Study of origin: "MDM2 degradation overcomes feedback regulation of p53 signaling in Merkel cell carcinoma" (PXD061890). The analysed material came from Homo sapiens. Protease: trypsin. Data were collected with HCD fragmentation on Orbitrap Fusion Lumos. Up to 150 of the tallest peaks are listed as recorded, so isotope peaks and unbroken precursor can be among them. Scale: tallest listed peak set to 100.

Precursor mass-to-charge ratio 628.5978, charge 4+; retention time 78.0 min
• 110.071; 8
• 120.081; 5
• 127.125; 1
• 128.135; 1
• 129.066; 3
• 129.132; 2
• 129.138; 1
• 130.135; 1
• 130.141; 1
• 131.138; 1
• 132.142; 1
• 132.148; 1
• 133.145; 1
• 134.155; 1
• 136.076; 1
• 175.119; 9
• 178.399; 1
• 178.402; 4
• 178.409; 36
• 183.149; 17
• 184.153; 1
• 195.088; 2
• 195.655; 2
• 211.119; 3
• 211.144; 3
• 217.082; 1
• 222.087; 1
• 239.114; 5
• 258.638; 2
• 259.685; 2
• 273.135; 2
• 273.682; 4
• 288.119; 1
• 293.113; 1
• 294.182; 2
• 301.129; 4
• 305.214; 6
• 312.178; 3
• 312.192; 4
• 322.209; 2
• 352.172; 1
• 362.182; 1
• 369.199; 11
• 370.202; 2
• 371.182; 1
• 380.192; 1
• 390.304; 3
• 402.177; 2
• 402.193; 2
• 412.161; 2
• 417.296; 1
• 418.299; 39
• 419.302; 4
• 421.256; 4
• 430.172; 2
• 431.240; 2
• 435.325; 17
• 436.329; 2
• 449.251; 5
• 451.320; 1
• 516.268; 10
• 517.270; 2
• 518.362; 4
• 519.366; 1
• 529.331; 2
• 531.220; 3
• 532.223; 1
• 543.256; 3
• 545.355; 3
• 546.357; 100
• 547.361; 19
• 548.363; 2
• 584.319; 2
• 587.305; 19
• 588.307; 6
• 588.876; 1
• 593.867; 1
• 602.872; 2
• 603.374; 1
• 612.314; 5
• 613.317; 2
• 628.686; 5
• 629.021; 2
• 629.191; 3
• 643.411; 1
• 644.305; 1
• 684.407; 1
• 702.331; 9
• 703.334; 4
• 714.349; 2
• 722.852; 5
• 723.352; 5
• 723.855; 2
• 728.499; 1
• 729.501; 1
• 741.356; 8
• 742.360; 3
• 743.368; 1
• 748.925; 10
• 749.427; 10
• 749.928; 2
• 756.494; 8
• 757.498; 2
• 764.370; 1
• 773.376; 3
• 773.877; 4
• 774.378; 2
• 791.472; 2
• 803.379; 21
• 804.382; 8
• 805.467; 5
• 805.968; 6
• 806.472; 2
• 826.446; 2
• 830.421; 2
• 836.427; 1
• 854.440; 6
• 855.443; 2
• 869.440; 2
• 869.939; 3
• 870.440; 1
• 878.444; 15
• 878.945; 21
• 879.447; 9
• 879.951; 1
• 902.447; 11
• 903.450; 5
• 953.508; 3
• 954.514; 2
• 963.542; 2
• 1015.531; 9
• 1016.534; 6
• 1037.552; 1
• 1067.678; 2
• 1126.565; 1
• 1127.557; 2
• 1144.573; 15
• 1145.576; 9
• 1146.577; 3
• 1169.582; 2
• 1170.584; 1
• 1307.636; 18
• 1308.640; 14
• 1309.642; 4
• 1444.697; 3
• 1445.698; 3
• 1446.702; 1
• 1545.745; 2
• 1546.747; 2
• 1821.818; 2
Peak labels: 175.12 is y1 +R, 312.18 is y2 +H, 369.20 is y3 +G, 516.27 is y4 +F, 258.64 is y4++, 587.31 is y5 +A, 702.33 is y6 +D, 803.38 is y7 +T, 402.19 is y7++, 902.45 is y8 +V, 1015.53 is y9 +L, 1144.57 is y10 +E, 1307.64 is y11 +Y, 1444.70 is y12 +H, 722.85 is y12++, 1545.75 is y13 +T, 773.38 is y13++, 878.44 is y15++ +PL, 418.30 is b1 +(+304.21)-L, 546.36 is b2 +Q, 643.41 is b3 +P, 756.49 is b4 +L, 1067.68 is b7 +PLT, 602.87 is b8++ +H, 684.41 is b9++ +Y, 748.93 is b10++ +E, 805.47 is b11++ +L, 352.17 is y3-NH3, 1126.57 is y10-H2O, 1127.56 is y10-NH3, 764.37 is y13-H2O++, 869.44 is y15-H2O++, 869.94 is y15-NH3++, 529.33 is b2-NH3, 593.87 is b8-H2O++, 390.30 is a1, 518.36 is a2, 728.50 is a4, 183.15 is int. PL-CO, 195.09 is int. GH, 211.12 is int. TH-CO, 211.14 is int. PL, 217.08 is int. TD, 239.11 is int. TH, 273.14 is int. HY-CO, 288.12 is int. TDA, 293.11 is int. YE, 294.18 is int. PLT-H2O, 301.13 is int. HY, 312.19 is int. PLT, 402.18 is int. THY, 412.16 is int. HYE-H2O, 430.17 is int. HYE, 449.25 is int. PLTH, 531.22 is int. THYE, 543.26 is int. HYEL, 612.31 is int. PLTHY, 741.36 is int. PLTHYE, 110.07 is immonium H, 120.08 is immonium F, 136.08 is immonium Y, 305.21 is intact tag, 127.13 is tag reporter, 128.14 is tag reporter, 129.13 is tag reporter, 129.14 is tag reporter, 130.14 is tag reporter, 130.14 is tag reporter, 131.14 is tag reporter, 132.14 is tag reporter, 132.15 is tag reporter, 133.15 is tag reporter, 134.16 is tag reporter, 184.15 is int. PL-CO 13C, 370.20 is y3 13C, 419.30 is b1 13C, 517.27 is y4 13C, 519.37 is a2 13C, 532.22 is int. THYE 13C, 547.36 is b2 13C, 548.36 is b2 13C2, 588.31 is y5 13C, 603.37 is b8++ 13C, 613.32 is int. PLTHY 13C, 703.33 is y6 13C, 723.35 is y12++ 13C, 723.86 is y12++ 13C2, 729.50 is a4 13C, 742.36 is int. PLTHYE 13C, 743.37 is int. PLTHYE 13C2, 749.43 is b10++ 13C, 749.93 is b10++ 13C2, 757.50 is b4 13C, 773.88 is y13++ 13C, 774.38 is y13++ 13C2, 804.38 is y7 13C, 805.97 is b11++ 13C, 806.47 is b11++ 13C2, 870.44 is y15-NH3++ 13C, 878.95 is y15++ 13C, 879.45 is y15++ 13C2, 879.95 is y15++ 13C3, 903.45 is y8 13C, 1016.53 is y9 13C, 1145.58 is y10 13C, 1146.58 is y10 13C2, 1308.64 is y11 13C, 1309.64 is y11 13C2, 1445.70 is y12 13C, 1446.70 is y12 13C2, 1546.75 is y13 13C
Likeliest peptide: (+304.21)-LQPLPLTHYELVTDAFGHR (99%)
Chemical formula: C110[13C]7H180N28[15N]2O31 | Error: +0.6 ppm | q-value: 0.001 | Protein match: RNA-binding protein 15 (RBM15, Q96T37) | Precursor neutral mass: 2510.362 Da